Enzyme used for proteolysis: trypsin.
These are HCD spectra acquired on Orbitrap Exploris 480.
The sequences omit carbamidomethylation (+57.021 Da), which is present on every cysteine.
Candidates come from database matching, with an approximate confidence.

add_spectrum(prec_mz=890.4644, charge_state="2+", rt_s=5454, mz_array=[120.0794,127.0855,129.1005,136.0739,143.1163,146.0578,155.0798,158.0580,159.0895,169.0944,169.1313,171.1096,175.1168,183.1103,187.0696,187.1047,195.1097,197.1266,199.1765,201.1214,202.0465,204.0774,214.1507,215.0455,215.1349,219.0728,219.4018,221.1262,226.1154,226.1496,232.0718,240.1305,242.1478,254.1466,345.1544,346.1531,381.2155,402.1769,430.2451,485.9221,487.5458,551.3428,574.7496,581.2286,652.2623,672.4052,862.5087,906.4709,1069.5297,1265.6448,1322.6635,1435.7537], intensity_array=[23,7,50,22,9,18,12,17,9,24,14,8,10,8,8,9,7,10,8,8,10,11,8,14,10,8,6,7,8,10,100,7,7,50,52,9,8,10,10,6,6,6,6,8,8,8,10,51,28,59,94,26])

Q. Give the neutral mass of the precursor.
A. Applying (m/z − 1.00728) × 2 yields 1778.914 Da.

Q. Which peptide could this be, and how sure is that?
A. ACLIGPVYPTFWLSR, probability 99%

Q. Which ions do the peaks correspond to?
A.
  120.08 imm F
  127.09 int GP-28
  136.07 imm Y
  143.12 int IG-28
  155.08 int GP
  159.09 imm W
  169.13 int PV-28
  171.11 int IG
  175.12 y1
  183.11 int LS-18
  197.13 int PV
  201.12 int LS
  204.08 a2
  232.07 b2
  254.15 int GPV
  345.15 b3
  906.47 y7
  1069.53 y8
  1265.64 y10
  1322.66 y11
  1435.75 y12